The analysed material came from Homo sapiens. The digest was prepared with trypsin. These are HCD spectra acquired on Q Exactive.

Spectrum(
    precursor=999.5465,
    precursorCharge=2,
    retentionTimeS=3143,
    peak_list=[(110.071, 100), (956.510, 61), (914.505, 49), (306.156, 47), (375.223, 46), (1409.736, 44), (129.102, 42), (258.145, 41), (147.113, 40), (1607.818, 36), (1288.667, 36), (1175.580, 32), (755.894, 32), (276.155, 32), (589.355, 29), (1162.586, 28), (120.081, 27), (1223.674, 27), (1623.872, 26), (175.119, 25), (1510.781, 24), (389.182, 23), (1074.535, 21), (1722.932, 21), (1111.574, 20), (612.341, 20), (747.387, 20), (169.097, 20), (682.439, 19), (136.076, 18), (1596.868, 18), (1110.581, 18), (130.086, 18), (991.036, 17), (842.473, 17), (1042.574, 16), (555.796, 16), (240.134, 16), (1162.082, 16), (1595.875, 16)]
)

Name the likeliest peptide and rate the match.
RWLLLC(+57.02)NPGLADTIVEK
Confidence: 99%

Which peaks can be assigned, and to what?
147.113 y1+ | 276.155 y2+ | 375.223 y3+ | 589.355 y5+ | 1042.574 y10+ | 682.439 b5+ | 842.473 b6+ | 956.510 b7+ | 1110.581 b9+ | 555.796 b9++ | 1223.674 b10+ | 612.341 b10++ | 1409.736 b12+ | 1510.781 b13+ | 755.894 b13++ | 1623.872 b14+ | 1722.932 b15+ | 129.102 y1-H2O+ | 130.086 y1-NH3+ | 258.145 y2-H2O+ | 747.387 b13-NH3++ | 1595.875 a14+ | 991.036 precursor-NH3++ | 1596.868 a14+ isotope

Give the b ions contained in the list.
b5, b6, b7, b9, b10, b12, b13, b14 and b15.

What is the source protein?
Glycogen phosphorylase, brain form (PYGB, P11216), residues 491 to 507.

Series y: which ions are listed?
y1, y2, y3, y5 and y10.

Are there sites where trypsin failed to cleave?
1 in total, after R1.